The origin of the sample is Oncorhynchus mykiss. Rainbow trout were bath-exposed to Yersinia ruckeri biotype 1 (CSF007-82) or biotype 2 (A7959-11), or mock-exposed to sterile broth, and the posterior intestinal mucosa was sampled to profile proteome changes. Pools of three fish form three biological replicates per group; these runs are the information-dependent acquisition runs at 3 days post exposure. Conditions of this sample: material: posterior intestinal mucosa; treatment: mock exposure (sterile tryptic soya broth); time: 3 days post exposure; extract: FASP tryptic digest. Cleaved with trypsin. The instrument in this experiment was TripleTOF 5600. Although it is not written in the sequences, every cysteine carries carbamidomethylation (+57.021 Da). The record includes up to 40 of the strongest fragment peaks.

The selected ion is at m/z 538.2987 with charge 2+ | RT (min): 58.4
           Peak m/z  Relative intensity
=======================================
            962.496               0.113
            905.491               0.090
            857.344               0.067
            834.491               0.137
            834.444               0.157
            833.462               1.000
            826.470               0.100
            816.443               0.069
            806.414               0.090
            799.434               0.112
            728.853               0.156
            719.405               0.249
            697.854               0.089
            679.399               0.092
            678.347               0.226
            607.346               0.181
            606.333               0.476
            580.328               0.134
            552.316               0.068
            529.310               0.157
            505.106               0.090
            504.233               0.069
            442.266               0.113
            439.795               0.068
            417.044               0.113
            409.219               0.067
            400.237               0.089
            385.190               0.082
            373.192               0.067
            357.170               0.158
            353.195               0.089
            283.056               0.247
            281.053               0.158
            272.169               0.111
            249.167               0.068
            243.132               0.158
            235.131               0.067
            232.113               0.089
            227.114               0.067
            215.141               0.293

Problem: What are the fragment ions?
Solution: {"606.333": "y5", "719.405": "y6 +L", "833.462": "y7 +N", "962.496": "y8 +E", "243.132": "b2 +LE", "357.170": "b3 +N", "816.443": "y7-NH3", "215.141": "a2"}

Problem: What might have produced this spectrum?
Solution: LENLGNFIR [highly likely]